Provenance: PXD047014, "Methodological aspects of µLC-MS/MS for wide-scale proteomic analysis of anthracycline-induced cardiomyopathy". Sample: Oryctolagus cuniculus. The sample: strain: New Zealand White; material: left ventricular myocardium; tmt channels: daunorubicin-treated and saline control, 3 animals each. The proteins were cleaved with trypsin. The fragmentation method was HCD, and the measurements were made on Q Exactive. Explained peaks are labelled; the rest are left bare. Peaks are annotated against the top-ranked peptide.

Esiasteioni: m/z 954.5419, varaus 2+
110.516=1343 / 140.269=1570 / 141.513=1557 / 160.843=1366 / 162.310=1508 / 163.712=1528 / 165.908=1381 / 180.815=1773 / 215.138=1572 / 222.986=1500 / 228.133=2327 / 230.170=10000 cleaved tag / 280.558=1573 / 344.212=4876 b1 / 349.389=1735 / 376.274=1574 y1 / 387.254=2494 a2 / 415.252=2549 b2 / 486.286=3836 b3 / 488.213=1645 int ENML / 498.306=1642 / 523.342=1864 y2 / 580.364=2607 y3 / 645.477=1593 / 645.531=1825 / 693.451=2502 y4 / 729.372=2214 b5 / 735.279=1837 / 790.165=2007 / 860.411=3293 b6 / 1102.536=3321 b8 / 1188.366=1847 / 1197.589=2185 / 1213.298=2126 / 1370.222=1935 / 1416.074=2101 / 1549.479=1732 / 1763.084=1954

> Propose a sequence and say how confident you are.
(+229.16)-NAAENMLEILGFK(+229.16)
Estimated confidence: 99%

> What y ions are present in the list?
y1, y2, y3 and y4.

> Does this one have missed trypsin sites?
None present.

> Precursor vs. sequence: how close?
The error is +5.3 ppm, given a calculated m/z of 954.5369.

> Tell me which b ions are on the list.
b1, b2, b3, b5, b6 and b8.